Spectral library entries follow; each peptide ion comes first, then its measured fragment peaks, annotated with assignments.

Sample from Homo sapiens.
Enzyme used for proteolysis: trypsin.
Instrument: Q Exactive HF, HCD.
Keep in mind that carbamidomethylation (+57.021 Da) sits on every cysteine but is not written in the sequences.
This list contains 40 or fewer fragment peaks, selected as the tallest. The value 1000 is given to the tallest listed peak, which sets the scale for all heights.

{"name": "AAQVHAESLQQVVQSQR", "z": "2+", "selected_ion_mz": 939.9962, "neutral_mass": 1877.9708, "x": [271.140, 370.208, 390.210, 479.273, 507.268, 518.269, 560.898, 578.306, 617.339, 707.345, 716.400, 718.583, 755.391, 756.377, 776.735, 782.693, 806.740, 808.333, 811.675, 813.871, 814.389, 818.379, 820.788, 836.192, 844.465, 847.822, 849.464, 891.059, 931.482, 931.972, 958.024, 972.521, 985.273, 1085.595, 1163.564, 1172.637, 1301.680, 1372.719, 1509.777, 1511.754], "ab": [478, 189, 150, 279, 323, 263, 142, 279, 229, 189, 147, 132, 524, 120, 182, 126, 285, 207, 124, 119, 172, 168, 211, 115, 232, 132, 155, 197, 221, 135, 136, 284, 119, 177, 117, 497, 713, 1000, 624, 136], "ion": ["b3", "b4", "y3", "a5", "b5", "y4", "", "b6", "y5", "b7", "y6", "", "y13++", "", "", "", "", "", "", "", "", "", "", "", "y7", "", "", "", "precursor-NH3++", "", "", "y8", "", "y9", "", "y10", "y11", "y12", "y13", ""]}
ID confidence: 0.99

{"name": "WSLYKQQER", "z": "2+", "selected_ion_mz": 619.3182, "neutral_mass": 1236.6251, "x": [86.097, 101.072, 102.055, 110.072, 115.087, 120.081, 129.102, 130.065, 132.066, 136.076, 147.113, 159.091, 173.128, 175.119, 177.102, 201.123, 256.108, 267.109, 274.119, 369.191, 404.180, 418.178, 426.222, 453.719, 467.710, 475.264, 526.279, 541.344, 560.277, 588.347, 610.812, 611.313, 680.266, 688.372, 698.285, 713.388, 851.435, 907.464, 964.515, 1001.461], "ab": [732, 126, 112, 1000, 129, 95, 956, 120, 58, 237, 107, 296, 123, 443, 146, 103, 60, 132, 120, 66, 458, 821, 152, 97, 171, 189, 133, 165, 212, 163, 62, 133, 91, 169, 118, 125, 276, 63, 101, 106], "ion": ["L/I immonium", "Q immonium", "E immonium", "", "", "", "", "", "", "Y immonium", "", "W immonium", "", "y1", "", "", "b2-H2O", "", "b2", "b3-H2O", "", "", "y6++", "", "", "", "y8++", "", "y4", "", "", "", "", "y5", "", "", "y6", "", "y7", ""]}
ID confidence: 0.99